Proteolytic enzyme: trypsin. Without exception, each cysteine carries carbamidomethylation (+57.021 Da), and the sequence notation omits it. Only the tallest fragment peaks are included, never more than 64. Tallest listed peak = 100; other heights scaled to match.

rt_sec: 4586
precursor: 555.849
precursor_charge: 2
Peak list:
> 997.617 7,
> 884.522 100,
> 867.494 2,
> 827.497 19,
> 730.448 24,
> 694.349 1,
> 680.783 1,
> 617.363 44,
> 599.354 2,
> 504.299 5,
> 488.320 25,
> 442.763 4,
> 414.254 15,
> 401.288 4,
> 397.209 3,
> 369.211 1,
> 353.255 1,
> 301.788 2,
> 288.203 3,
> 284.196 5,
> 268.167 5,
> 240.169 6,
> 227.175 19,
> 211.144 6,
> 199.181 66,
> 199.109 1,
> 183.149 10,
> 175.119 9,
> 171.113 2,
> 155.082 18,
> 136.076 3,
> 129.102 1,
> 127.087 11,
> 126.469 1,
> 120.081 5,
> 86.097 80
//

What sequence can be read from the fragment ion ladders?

The precursor at m/z 555.849, charge 2+, has a neutral mass of 1109.683 Da.

In the y series, reading runs from the C-terminus and begins at water plus a proton (19.018):
y1 175.119: +156.101 = R
y2 288.203: +113.084 = L/I
y3 401.288: +113.085 = L/I
y4 488.320: +87.032 = S
y5 617.363: +129.043 = E
y6 730.448: +113.085 = L/I
y7 827.497: +97.049 = P
y8 884.522: +57.025 = G
y9 997.617: +113.095 = L/I
Step from the final y ion to the whole peptide (MH+): 113.07 = L/I

b-ion series, N-terminus onward, starting at 1.007 (a proton):
b2 227.175: +226.168 = a gap consistent with L/I + L/I
b3 284.196: +57.021 = G

The peptide comes out as LLGPIESILR, calculated mass 1109.681 Da. Telling L from I takes more than these masses.

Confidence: almost certain
Annotation: 884.522 = y8+, 86.097 = imm L/I, 199.181 = a2+, 617.363 = y5+, 488.320 = y4+, 730.448 = y6+, 227.175 = b2+, 827.497 = y7+, 155.082 = int. GP, 414.254 = y7++, 127.087 = int. GP-CO, 183.149 = int. PI-CO, 175.119 = y1+, 997.617 = y9+, 211.144 = int. PI, 284.196 = b3+, 268.167 = int. LGP, 442.763 = y8++, 401.288 = y3+, 288.203 = y2+, 397.209 = int. GPIE, 171.113 = int. LG, 599.354 = y5-H2O+, 867.494 = y8-NH3+